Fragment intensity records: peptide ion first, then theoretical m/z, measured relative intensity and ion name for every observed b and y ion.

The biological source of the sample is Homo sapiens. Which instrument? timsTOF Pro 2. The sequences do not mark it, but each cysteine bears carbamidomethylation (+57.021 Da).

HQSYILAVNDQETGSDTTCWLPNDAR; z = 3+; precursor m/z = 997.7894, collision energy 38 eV
475.226;310 <y4>|572.279;1000 <y5>|629.304;446 <b5>|685.363;467 <y6>|742.388;450 <b6>
746.828;529 <y13^2+>|778.871;682 <b14^2+>|871.442;314 <y7>|912.494;194 <b8>|1154.003;388 <b20^2+>
1210.545;236 <b21^2+>

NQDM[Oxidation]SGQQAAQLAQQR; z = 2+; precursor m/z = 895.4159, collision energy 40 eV
303.178;430 <y2>|358.136;457 <b3>|431.236;1000 <y3>|502.273;569 <y4>|505.171;417 <b4>
592.203;361 <b5>|615.357;258 <y5>|743.416;348 <y6>|777.283;427 <b7>|814.453;288 <y7>
885.490;454 <y8>|905.342;305 <b8>|1013.549;321 <y9>|1047.416;182 <b10>|1175.475;86 <b11>
1285.661;261 <y12>

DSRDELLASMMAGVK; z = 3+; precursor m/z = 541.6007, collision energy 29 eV
303.203;411 <y3>|359.167;234 <b3>|374.240;301 <y4>|415.206;537 <b7^2+>|474.194;54 <b4>
505.280;321 <y5>|575.304;344 <y11^2+>|603.237;1000 <b5>|636.321;285 <y6>|689.310;363 <b13^2+>
716.321;890 <b6>|723.353;489 <y7>|794.390;866 <y8>|829.405;303 <b7>|900.442;437 <b8>
907.474;278 <y9>